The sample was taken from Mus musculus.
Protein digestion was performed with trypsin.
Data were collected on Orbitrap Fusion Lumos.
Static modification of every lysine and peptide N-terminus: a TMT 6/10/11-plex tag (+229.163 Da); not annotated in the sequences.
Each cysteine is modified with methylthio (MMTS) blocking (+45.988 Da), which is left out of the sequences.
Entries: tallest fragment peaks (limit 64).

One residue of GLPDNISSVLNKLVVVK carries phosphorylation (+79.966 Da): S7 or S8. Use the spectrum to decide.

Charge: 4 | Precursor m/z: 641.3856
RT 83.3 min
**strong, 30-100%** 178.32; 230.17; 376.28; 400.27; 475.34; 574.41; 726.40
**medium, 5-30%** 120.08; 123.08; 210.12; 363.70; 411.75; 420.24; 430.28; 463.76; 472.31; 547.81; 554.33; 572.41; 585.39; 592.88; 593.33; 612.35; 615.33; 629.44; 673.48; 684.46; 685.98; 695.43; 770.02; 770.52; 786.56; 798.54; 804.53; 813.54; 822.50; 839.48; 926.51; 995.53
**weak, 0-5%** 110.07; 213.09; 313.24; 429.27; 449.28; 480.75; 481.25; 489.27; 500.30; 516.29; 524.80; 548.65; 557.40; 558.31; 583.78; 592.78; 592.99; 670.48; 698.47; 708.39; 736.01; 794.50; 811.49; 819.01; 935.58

y10(2+) at 819.01 and b7 at 926.51 will fit S8 but will not fit S7. The site is S8: GLPDNISS[Phospho]VLNKLVVVK.

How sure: 99%
Ions assigned:
376.28  y1
475.34  y2
574.41  y3
673.48  y4
786.56  y5
572.41  y6(2+)
629.44  y7(2+)
685.98  y8(2+)
819.01  y10(2+)
400.27  b2
612.35  b4
726.40  b5
839.48  b6
926.51  b7
770.02  y10-H3PO4(2+)
813.54  y11-H3PO4(2+)
708.39  b5-H2O
995.53  b8-H3PO4
811.49  a6
213.09  internal PD
472.31  internal NK
585.39  internal LNK
684.46  internal VLNK
698.47  internal LNKL
230.17  cleaved tag
770.52  y10-H3PO4(2+) 13C